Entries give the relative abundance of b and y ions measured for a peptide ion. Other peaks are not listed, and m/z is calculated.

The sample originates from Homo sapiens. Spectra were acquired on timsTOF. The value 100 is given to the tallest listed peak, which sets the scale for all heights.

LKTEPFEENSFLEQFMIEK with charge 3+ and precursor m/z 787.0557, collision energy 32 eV
276.16 -> I=92 <y2>
389.24 -> I=46 <y3>
423.22 -> I=40 <b7^2>
472.28 -> I=48 <b4>
520.28 -> I=44 <y4>
588.28 -> I=88 <b10^2>
636.32 -> I=100 <y10^2>
661.82 -> I=31 <b11^2>
667.35 -> I=37 <y5>
716.40 -> I=41 <b6>
718.36 -> I=73 <b12^2>
845.44 -> I=39 <b7>
920.44 -> I=60 <b15^2>
924.45 -> I=61 <y7>
974.48 -> I=24 <b8>
1037.53 -> I=60 <y8>
1175.56 -> I=30 <b10>
1271.63 -> I=28 <y10>
1322.63 -> I=28 <b11>

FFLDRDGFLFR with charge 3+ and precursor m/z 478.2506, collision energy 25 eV
295.14 -> I=14 <b2>
397.70 -> I=49 <b6^2>
408.23 -> I=24 <b3>
455.75 -> I=42 <y7^2>
513.26 -> I=96 <y8^2>
569.80 -> I=75 <y9^2>
582.34 -> I=21 <y4>
639.36 -> I=84 <y5>
643.34 -> I=100 <y10^2>
679.36 -> I=31 <b5>
754.39 -> I=29 <y6>
851.40 -> I=44 <b7>
1111.56 -> I=20 <b9>

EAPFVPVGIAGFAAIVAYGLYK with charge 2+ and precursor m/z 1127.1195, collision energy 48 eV
298.14 -> I=63 <b3>
445.21 -> I=100 <b4>
480.28 -> I=58 <y4>
544.28 -> I=58 <b5>
641.33 -> I=67 <b6>
643.34 -> I=43 <y5>
714.38 -> I=42 <y6>
740.40 -> I=45 <b7>
797.42 -> I=48 <b8>
813.45 -> I=44 <y7>
910.50 -> I=44 <b9>
926.53 -> I=25 <y8>
981.54 -> I=24 <b10>
997.57 -> I=32 <y9>
1038.56 -> I=14 <b11>
1068.61 -> I=27 <y10>
1272.70 -> I=18 <y12>
1343.74 -> I=59 <y13>

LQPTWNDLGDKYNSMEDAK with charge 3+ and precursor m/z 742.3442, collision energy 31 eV
242.15 -> I=17 <b2>
440.25 -> I=9 <b4>
462.22 -> I=12 <y4>
593.26 -> I=11 <y5>
600.76 -> I=20 <y10^2>
626.33 -> I=28 <b5>
629.27 -> I=11 <y11^2>
680.29 -> I=14 <y6>
685.82 -> I=20 <y12^2>
743.33 -> I=31 <y13^2>
794.33 -> I=23 <y7>
800.35 -> I=17 <y14^2>
855.40 -> I=22 <b7>
893.39 -> I=21 <y15^2>
943.91 -> I=20 <y16^2>
968.48 -> I=5 <b8>
992.44 -> I=100 <y17^2>
1004.44 -> I=7 <b17^2>
1056.47 -> I=14 <y18^2>
1085.49 -> I=13 <y9>
1200.52 -> I=11 <y10>
1257.54 -> I=11 <y11>

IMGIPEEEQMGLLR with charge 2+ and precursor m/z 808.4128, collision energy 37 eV
245.13 -> I=18 <b2>
288.20 -> I=19 <y2>
302.15 -> I=31 <b3>
401.29 -> I=8 <y3>
415.24 -> I=8 <b4>
458.31 -> I=9 <y4>
512.29 -> I=11 <b5>
589.35 -> I=12 <y5>
717.41 -> I=22 <y6>
770.38 -> I=24 <b7>
846.45 -> I=8 <y7>
975.49 -> I=18 <y8>
1027.48 -> I=5 <b9>
1104.54 -> I=9 <y9>
1201.59 -> I=100 <y10>
1314.67 -> I=4 <y11>
1371.69 -> I=9 <y12>

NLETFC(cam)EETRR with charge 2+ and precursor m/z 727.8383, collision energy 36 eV
331.22 -> I=100 <y2>
357.18 -> I=53 <b3>
432.27 -> I=58 <y3>
458.22 -> I=58 <b4>
561.31 -> I=76 <y4>
850.38 -> I=42 <y6>
894.37 -> I=47 <b7>
997.45 -> I=72 <y7>
1227.54 -> I=40 <y9>
1280.56 -> I=46 <b10>

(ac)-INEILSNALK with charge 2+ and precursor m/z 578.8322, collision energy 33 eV
260.20 -> I=38 <y2>
270.14 -> I=51 <b2>
331.23 -> I=43 <y3>
399.19 -> I=57 <b3>
445.28 -> I=70 <y4>
512.27 -> I=57 <b4>
532.31 -> I=47 <y5>
625.36 -> I=29 <b5>
645.39 -> I=67 <y6>
758.48 -> I=39 <y7>
887.52 -> I=100 <y8>
897.47 -> I=22 <b8>
1001.56 -> I=58 <y9>

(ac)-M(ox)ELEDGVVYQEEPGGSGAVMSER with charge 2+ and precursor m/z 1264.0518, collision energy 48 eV
304.16 -> I=39 <y2>
733.27 -> I=40 <b6>
749.36 -> I=29 <y7>
832.34 -> I=100 <b7>
931.41 -> I=31 <b8>
1047.49 -> I=54 <y11>
1222.53 -> I=45 <b10>